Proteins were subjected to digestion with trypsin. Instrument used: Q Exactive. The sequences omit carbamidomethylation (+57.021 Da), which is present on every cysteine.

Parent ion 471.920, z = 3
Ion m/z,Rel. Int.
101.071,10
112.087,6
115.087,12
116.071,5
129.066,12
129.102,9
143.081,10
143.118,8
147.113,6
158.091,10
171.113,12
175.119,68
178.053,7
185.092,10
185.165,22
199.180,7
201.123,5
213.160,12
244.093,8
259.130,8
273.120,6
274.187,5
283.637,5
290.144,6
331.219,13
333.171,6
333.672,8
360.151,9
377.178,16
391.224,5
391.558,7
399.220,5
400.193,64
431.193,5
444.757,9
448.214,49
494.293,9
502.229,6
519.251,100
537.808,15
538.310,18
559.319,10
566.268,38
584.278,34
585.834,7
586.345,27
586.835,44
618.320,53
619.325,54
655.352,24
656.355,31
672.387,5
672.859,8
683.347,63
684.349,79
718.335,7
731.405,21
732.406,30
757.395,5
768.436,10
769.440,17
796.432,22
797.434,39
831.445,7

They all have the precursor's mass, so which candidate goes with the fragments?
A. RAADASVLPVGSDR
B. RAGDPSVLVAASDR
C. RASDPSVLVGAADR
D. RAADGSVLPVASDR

B (RAGDPSVLVAASDR). Matches among the b and y ions: 3 for A, 11 for B, 3 for C and 4 for D.

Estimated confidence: almost certain
Identified fragments: int AG-CO (101.071), imm(R-NH3) (112.087), int AA-CO (115.087), int AG (129.066), int AA (143.081), int VA-CO (143.118), y1-NH3+ (158.091), int VA (171.113), y1+ (175.119), int PS (185.092), int VL-CO (185.165), int VL (213.160), int AGD (244.093), y2-NH3+ (273.120), b6-H2O++ (283.637), y2+ (290.144), b7-H2O++ (333.171), y3-NH3+ (360.151), y3+ (377.178), b4+ (400.193), y4-NH3+ (431.193), y4+ (448.214), y5-NH3+ (502.229), y5+ (519.251), b6-H2O+ (566.268), b6+ (584.278), y6+ (618.320), a7+ (655.352), b7+ (683.347), y7+ (731.405), a8+ (768.436), b8+ (796.432)